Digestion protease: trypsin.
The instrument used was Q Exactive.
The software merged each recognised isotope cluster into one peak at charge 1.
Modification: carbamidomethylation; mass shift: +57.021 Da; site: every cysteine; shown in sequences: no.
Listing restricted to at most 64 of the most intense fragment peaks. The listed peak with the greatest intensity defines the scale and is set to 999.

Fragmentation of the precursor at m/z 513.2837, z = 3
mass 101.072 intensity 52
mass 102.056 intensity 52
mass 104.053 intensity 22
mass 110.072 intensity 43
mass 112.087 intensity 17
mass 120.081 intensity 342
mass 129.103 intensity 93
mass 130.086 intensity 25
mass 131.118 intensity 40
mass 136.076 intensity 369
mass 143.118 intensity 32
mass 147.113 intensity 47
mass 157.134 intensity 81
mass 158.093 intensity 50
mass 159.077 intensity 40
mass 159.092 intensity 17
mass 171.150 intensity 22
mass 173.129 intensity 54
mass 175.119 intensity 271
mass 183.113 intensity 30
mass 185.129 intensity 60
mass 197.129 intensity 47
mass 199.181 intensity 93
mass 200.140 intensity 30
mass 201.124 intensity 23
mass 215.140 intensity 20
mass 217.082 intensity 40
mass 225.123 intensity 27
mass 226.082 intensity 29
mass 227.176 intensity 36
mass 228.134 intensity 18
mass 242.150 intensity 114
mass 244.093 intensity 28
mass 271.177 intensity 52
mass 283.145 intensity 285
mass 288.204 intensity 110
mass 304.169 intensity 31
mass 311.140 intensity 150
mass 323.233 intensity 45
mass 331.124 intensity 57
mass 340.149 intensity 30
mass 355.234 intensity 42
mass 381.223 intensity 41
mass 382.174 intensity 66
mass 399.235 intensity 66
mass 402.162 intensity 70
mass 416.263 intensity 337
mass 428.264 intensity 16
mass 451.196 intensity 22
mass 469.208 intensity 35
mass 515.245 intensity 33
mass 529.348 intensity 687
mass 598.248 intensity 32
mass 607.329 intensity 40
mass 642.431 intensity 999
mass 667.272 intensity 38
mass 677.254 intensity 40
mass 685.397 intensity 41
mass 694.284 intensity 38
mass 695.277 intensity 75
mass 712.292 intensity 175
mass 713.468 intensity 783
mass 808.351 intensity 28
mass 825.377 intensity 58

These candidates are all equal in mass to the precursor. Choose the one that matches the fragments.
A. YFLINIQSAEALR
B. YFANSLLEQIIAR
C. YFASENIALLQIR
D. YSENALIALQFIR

Chosen: C (YFASENIALLQIR). The counts of b and y ions that match are 3 for A, 3 for B, 12 for C and 2 for D.

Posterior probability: 99%
Fragment assignments:
  642.431 y5
  713.468 y6
  529.348 y4
  136.076 immonium Y
  120.081 immonium F
  416.263 y3
  283.145 a2
  175.119 y1
  712.292 b6
  311.140 b2
  242.150 LQ internal
  288.204 y2
  199.181 LL-CO internal
  157.134 IA-CO internal
  402.162 ASEN internal
  382.174 b3
  399.235 y3-NH3
  185.129 IA internal
  825.377 b7
  331.124 SEN internal
  271.177 y2-NH3
  102.056 immonium E
  101.072 immonium Q
  158.093 y1-NH3
  355.234 LLQ internal
  217.082 SE internal
  159.077 AS internal
  694.284 b6-H2O
  227.176 LL internal
  469.208 b4
  598.248 b5
  200.140 NI-CO internal
  226.082 EN-H2O internal
  808.351 b7-NH3
  244.093 EN internal
  451.196 b4-H2O
  228.134 NI internal
  112.087 immonium R-NH3